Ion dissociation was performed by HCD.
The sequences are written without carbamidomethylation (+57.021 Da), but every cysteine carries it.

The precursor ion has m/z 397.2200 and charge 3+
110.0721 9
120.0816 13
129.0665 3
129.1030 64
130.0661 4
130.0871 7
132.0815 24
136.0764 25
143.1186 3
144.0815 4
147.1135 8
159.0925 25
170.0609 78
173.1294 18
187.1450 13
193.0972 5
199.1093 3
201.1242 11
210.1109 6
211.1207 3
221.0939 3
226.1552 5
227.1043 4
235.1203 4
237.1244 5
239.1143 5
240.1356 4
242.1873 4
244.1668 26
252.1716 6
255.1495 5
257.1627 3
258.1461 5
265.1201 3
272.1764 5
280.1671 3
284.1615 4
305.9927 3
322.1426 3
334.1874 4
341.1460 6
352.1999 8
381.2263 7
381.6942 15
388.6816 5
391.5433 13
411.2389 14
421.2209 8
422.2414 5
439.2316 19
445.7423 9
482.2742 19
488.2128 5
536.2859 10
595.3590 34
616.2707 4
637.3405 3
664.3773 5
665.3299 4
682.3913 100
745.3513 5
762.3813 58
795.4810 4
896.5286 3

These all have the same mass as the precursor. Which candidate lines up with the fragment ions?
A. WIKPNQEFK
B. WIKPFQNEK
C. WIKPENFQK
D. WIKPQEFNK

Best fit: C

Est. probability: 99%
Annotation:
mz,ion
120.0816,immonium F
129.1030,y1-18
130.0871,y1-17
147.1135,y1
159.0925,immonium W
257.1627,y2-18
258.1461,y2-17
272.1764,a2
341.1460,PEN internal
381.6942,y6^2+
391.5433,precursor-17^3+
411.2389,b3-17
422.2414,y3
445.7423,y7^2+
488.2128,PENF internal
536.2859,y4
637.3405,b5-17
665.3299,y5
745.3513,y6-17
762.3813,y6